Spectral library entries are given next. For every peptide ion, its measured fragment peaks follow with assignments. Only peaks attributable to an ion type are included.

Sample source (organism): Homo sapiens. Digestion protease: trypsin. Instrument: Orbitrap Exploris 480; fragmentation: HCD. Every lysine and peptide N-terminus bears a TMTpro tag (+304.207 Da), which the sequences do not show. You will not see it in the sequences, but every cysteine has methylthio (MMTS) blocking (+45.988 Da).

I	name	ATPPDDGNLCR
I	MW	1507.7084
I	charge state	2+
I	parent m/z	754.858
112.087|5.9 Imm-R-17
158.093|7.0 y1-17
172.072|4.6 int. GN
175.119|25.5 y1
213.087|3.7 int. PD
287.099|5.2 int. DGN
305.215|20.1 tag ion
307.089|8.9 y2-17
310.141|4.1 int. PPD
324.117|5.5 y2
348.257|13.0 a1
376.252|35.3 b1
425.167|12.9 int. PPDD
437.201|3.8 y3
449.305|5.3 a2
459.290|3.6 b2-18
477.300|28.2 b2
482.189|5.7 int. PPDDG
516.715|3.6 y9^2+
534.216|6.3 y4-17
596.229|8.9 int. PPDDGN
608.265|100.0 y5
723.292|44.9 y6
786.433|3.5 b5
935.370|5.6 y8
958.480|4.2 b7
1015.403|9.8 y9-17
1032.425|24.8 y9
1133.468|5.1 y10
END
Certainty: 99%

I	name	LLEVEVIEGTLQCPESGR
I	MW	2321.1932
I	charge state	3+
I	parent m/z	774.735
175.119|17.2 y1
229.119|12.1 int. EV
305.215|20.9 tag ion
319.173|18.5 y3
418.299|21.8 b1
531.383|24.7 b2
545.270|22.3 y5
660.425|79.9 b3
694.264|25.4 y6
759.493|54.8 b4
822.325|29.3 y7
888.536|100.0 b5
935.415|12.7 y8
987.606|30.8 b6
1093.482|24.6 y10
1222.523|12.9 y11
END
Certainty: 99%